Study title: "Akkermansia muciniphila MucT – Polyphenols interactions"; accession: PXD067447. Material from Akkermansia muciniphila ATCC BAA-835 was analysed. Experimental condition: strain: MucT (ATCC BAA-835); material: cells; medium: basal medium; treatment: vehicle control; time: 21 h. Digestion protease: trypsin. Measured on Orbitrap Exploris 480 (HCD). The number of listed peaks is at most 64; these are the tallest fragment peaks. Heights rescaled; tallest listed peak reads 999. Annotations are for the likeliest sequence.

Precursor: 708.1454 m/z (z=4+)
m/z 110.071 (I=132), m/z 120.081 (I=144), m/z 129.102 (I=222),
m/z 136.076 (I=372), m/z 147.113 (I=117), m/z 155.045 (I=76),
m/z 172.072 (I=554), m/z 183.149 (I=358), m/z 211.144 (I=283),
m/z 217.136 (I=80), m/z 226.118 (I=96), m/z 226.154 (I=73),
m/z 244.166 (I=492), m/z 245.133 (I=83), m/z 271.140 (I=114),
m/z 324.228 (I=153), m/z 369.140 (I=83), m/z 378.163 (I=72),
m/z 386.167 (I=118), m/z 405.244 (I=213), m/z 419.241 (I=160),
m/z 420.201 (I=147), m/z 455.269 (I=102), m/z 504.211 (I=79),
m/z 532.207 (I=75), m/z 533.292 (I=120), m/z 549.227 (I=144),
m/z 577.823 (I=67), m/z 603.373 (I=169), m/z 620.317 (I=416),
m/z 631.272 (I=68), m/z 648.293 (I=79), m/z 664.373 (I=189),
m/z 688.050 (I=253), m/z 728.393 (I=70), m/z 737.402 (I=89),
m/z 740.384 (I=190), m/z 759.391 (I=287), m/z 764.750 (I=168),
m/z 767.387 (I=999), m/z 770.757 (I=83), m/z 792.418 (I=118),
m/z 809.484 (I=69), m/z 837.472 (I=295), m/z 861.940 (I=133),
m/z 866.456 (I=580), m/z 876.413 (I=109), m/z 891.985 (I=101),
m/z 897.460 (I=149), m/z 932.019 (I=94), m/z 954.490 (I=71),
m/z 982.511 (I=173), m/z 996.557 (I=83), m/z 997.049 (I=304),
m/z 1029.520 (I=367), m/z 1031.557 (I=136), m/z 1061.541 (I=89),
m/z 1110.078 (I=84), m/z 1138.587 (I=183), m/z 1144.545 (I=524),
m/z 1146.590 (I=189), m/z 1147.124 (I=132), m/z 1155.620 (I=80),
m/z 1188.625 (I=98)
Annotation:
| m/z | ion |
|---|---|
| 147.113 | y1 +K |
| 244.166 | y2 +P |
| 891.985 | y15^2 |
| 997.049 | y17^2 +PI |
| 837.472 | b7 |
| 419.241 | b7^2 |
| 932.019 | b16^2 |
| 664.373 | b17^3 +Q |
| 688.050 | b18^3 +A |
| 1155.620 | b20^2 +FT |
| 770.757 | b20^3 |
| 129.102 | y1-H2O |
| 226.154 | y2-H2O |
| 1147.124 | b20-NH3^2 |
| 809.484 | a7 |
| 110.071 | imm. H |
| 120.081 | imm. F |
| 136.076 | imm. Y |
Top hit: IRFVSPHPIGFRQDLVQAFTYLPK (fairly confident, 90%)
Monoisotopic mass: 2828.5490 Da | Error: +1.2 ppm | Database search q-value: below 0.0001 | Source protein: tRNA-2-methylthio-N(6)-dimethylallyladenosine synthase (miaB, B2UQE7) | Position in protein: 248-271 | Organism: Akkermansia muciniphila | Precursor neutral mass: 2828.552 Da | Residues the ladder does not order: I1-H7, P8-I9, G10-V16, F19-T20, Y21-L22
Another precursor seems to contribute: GNVDYVFSLMNR, charge 2, m/z 707.84; its peaks: b2 172.072, b3 271.140, b4 386.167, y3 420.201, b5 549.227, y5 620.317, y6 767.387, y7 866.456, y8 1029.520, y9 1144.545